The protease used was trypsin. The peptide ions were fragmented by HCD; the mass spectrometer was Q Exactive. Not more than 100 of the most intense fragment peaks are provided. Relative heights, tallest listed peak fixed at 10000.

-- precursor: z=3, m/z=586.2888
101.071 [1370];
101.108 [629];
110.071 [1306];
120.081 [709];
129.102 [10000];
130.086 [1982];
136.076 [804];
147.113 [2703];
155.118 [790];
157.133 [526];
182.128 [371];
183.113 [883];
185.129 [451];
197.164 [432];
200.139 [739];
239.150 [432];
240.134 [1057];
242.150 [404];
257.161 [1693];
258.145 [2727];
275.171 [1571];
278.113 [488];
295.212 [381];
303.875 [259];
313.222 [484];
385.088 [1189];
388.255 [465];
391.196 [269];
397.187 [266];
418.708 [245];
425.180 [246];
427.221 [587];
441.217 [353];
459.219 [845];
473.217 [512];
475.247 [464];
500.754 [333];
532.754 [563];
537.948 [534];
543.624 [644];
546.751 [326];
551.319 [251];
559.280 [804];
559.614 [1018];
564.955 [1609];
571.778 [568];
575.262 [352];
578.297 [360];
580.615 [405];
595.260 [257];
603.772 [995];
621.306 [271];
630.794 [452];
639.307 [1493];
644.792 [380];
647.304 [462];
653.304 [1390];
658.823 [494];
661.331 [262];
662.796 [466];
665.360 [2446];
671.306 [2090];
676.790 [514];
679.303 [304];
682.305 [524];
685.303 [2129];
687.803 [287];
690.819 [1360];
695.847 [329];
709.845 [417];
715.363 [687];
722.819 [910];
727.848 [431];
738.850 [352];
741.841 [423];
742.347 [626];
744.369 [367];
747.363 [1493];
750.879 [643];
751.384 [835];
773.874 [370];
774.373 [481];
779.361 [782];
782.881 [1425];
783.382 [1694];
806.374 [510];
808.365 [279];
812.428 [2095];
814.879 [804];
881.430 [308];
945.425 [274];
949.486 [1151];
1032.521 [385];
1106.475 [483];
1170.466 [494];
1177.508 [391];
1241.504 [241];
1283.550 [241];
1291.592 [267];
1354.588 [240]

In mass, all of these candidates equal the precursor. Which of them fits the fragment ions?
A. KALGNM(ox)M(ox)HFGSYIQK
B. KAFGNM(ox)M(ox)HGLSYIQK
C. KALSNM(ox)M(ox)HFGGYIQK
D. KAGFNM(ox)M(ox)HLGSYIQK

The answer is C. Ion types: b and y; matched: 12 for A, 10 for B, 23 for C and 11 for D.

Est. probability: 99%
Peaks accounted for:
m/z 101.071: imm. Q
m/z 101.108: a1
m/z 110.071: imm. H
m/z 120.081: imm. F
m/z 129.102: y1-H2O
m/z 130.086: y1-NH3
m/z 136.076: imm. Y
m/z 147.113: y1
m/z 182.128: b2-H2O
m/z 183.113: b2-NH3
m/z 200.139: b2
m/z 257.161: y2-H2O
m/z 258.145: y2-NH3
m/z 275.171: y2
m/z 278.113: int. GGY
m/z 295.212: b3-H2O
m/z 313.222: b3
m/z 388.255: y3
m/z 391.196: int. GGYI
m/z 425.180: int. FGGY
m/z 473.217: b8++
m/z 475.247: y8++
m/z 546.751: b9++
m/z 551.319: y4
m/z 564.955: prec-CH4SO+++
m/z 575.262: b10++
m/z 580.615: prec-NH3+++
m/z 595.260: b11-NH3++
m/z 603.772: b11++
m/z 647.304: y11-CH4SO++
m/z 661.331: b6
m/z 665.360: y6
m/z 676.790: b12-NH3++
m/z 679.303: y11++
m/z 685.303: b12++
m/z 690.819: y12-CH4SO++
m/z 722.819: y12++
m/z 741.841: b13++
m/z 742.347: b13++ iso1
m/z 744.369: b7-CH4SO
m/z 747.363: y13-CH4SO++
m/z 779.361: y13++
m/z 782.881: y14-CH4SO++
m/z 783.382: y14-CH4SO++ iso1
m/z 806.374: y14-NH3++
m/z 808.365: b7
m/z 812.428: y7
m/z 814.879: y14++
m/z 881.430: b8-CH4SO
m/z 945.425: b8
m/z 949.486: y8
m/z 1032.521: y9-CH4SO